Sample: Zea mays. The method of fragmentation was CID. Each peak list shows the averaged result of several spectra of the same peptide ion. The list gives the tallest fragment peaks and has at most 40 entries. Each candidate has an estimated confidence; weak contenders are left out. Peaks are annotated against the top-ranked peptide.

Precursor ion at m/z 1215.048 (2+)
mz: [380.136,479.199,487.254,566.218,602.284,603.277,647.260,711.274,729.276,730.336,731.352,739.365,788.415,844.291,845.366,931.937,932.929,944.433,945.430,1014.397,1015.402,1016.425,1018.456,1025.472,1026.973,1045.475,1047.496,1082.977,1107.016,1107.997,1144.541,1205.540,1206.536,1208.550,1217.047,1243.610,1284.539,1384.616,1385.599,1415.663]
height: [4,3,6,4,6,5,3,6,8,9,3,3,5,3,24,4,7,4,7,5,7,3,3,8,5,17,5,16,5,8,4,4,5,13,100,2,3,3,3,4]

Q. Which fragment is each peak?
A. {"845.366": "y7", "1045.475": "y9", "730.336": "y6", "729.276": "b5", "1025.472": "y18++", "487.254": "y4", "711.274": "b5-H2O", "602.284": "y5", "1107.016": "y19++", "1014.397": "b8", "1206.536": "p-NH3++", "566.218": "b4", "1415.663": "y13", "1144.541": "y10", "944.433": "y8", "380.136": "b3", "1385.599": "b12 isotope", "844.291": "b6", "731.352": "y6 isotope", "1384.616": "b12", "1243.610": "y11"}

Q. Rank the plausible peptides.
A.
- ESYWYN[Deamidated]GIGN[Deamidated]VVTVDQDPNTR | 99%

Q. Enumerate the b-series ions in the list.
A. b3, b4, b5, b6, b8 and b12.